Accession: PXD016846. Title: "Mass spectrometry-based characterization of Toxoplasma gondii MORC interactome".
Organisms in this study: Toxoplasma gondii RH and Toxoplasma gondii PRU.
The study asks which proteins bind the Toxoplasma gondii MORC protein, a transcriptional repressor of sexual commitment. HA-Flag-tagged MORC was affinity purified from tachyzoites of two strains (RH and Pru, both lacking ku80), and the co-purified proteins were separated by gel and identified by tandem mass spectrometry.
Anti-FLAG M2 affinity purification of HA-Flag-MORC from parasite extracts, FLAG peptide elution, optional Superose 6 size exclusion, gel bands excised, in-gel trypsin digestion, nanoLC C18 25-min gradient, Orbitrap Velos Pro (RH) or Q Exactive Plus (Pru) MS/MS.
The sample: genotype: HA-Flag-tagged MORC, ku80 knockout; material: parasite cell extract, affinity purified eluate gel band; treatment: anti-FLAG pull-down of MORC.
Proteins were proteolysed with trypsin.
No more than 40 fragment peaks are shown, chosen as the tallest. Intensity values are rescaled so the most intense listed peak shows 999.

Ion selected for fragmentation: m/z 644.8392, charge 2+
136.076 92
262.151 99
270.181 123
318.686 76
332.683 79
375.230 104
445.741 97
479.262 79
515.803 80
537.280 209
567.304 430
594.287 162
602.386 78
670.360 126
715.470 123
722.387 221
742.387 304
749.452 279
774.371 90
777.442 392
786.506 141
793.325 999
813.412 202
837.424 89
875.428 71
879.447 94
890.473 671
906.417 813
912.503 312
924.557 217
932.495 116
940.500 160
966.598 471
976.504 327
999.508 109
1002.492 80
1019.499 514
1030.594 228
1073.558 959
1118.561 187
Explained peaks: y2 at 262.151; y7 at 793.325; y8 at 906.417; y9 at 1019.499; y10 at 1118.561; b3 at 270.181; b9 at 912.503
Shortlist: {"AVVLLGEETDSR": "confident"}
PTMs: none
Molecular formula: C54H93N15O21
Monoisotopic mass: 1287.6670 Da
Bonds covered: 6 of 11
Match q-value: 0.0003
Taxon: Toxoplasma gondii
Neutral mass: 1287.664 Da